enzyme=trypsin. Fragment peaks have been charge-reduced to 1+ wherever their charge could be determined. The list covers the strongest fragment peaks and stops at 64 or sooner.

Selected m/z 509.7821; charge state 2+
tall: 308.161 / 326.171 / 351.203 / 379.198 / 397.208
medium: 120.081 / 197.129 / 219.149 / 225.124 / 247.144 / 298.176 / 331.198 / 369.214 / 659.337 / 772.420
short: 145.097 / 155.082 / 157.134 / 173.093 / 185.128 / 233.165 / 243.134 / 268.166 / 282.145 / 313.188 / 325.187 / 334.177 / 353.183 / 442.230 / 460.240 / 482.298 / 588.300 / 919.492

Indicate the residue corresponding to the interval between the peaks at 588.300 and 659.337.
The residue matching the gap of 71.037 is alanine (A), residue mass 71.037.

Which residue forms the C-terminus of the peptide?
It is lysine (K).

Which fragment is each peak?
  331.198 y3
  460.240 y4
  588.300 y5
  659.337 y6
  772.420 y7
  919.492 y8
  247.144 b2
  313.188 y3-H2O
  442.230 y4-H2O
  219.149 a2
  120.081 imm. F

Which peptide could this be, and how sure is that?
VFLAQEPSK (0.99)